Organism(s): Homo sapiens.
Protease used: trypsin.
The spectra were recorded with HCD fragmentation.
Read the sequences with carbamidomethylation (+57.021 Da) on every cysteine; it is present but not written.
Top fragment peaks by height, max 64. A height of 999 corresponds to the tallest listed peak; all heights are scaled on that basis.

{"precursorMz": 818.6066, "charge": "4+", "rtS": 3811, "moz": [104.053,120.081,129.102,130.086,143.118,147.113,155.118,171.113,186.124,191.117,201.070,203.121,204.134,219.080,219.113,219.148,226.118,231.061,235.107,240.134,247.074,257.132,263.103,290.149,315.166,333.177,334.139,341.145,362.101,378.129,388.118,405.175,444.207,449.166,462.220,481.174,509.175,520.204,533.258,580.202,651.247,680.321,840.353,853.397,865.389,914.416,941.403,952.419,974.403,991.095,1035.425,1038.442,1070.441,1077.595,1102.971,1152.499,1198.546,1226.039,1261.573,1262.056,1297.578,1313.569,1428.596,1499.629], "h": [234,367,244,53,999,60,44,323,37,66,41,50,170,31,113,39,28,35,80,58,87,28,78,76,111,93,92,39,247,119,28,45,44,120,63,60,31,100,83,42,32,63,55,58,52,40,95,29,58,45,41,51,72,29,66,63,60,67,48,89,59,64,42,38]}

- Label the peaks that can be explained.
  104.053 [immonium M] | 120.081 [immonium F] | 129.102 [y1-H2O] | 130.086 [y1-NH3] | 143.118 [a2] | 147.113 [y1] | 171.113 [b2] | 186.124 [y2-H2O] | 191.117 [internal FA-CO] | 204.134 [y2] | 219.080 [internal MD-CO] | 219.113 [internal FA] | 231.061 [internal DD] | 235.107 [internal DF-CO] | 247.074 [internal MD] | 263.103 [internal DF] | 290.149 [internal FAA] | 315.166 [y3-H2O] | 333.177 [y3] | 334.139 [internal DFA] | 362.101 [internal MDD] | 378.129 [internal DDF] | 405.175 [internal DFAA] | 444.207 [y4-H2O] | 449.166 [internal KCC] | 462.220 [y4] | 520.204 [internal CCKA] | 533.258 [y5] | 680.321 [y6] | 840.353 [y7] | 941.403 [y8] | 952.419 [y24^3+] | 974.403 [y16^2+] | 1038.442 [y17^2+] | 1070.441 [y9] | 1102.971 [y18^2+] | 1152.499 [y19^2+] | 1198.546 [y10] | 1226.039 [y20^2+] | 1313.569 [y11] | 1428.596 [y12] | 1499.629 [y13]

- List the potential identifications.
  AVMDDFAAFVEKCCKADDKETCFAEEGK - 99%